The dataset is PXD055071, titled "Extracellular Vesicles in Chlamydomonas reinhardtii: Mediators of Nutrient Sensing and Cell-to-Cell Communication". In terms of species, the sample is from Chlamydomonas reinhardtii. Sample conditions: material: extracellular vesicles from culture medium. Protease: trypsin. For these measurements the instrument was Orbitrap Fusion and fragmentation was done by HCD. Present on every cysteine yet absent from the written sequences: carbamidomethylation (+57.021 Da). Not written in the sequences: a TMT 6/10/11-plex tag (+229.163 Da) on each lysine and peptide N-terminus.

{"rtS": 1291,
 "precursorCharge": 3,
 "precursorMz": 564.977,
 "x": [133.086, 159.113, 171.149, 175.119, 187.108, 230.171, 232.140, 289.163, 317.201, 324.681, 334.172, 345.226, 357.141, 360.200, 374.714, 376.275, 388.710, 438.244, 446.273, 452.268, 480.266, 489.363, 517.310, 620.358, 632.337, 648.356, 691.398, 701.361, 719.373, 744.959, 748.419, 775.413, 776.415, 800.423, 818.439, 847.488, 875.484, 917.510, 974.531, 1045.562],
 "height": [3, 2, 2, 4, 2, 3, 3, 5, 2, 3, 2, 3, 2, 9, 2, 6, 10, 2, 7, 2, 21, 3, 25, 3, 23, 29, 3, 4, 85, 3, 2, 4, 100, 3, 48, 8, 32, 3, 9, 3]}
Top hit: SYPAAGVVSDATLGR - 99%
Modifications: only the fixed ones
Chemical formula: C71[13C]4H122N19[15N]O24
Monoisotopic mass: 1691.9045 Da
Intensity explained: 88%
Observed mass: 1691.909 Da
Order not fixed by the main ion series: P3-A4
Annotation:
y1 175.119
y2 232.140
y3 345.226
y4 446.273
y5 517.310
y6 632.337
y7 719.373
y8 818.439
y9 917.510
y10 974.531
y11 1045.562
b1 317.201
b2 480.266
b4 648.356
b6 776.415
b7 875.484
y7-H2O 701.361
y8-H2O 800.423
a2 452.268
a4 620.358
a6 748.419
a7 847.488
internal-VS-CO 159.113
internal-VS 187.108
tag ion 230.171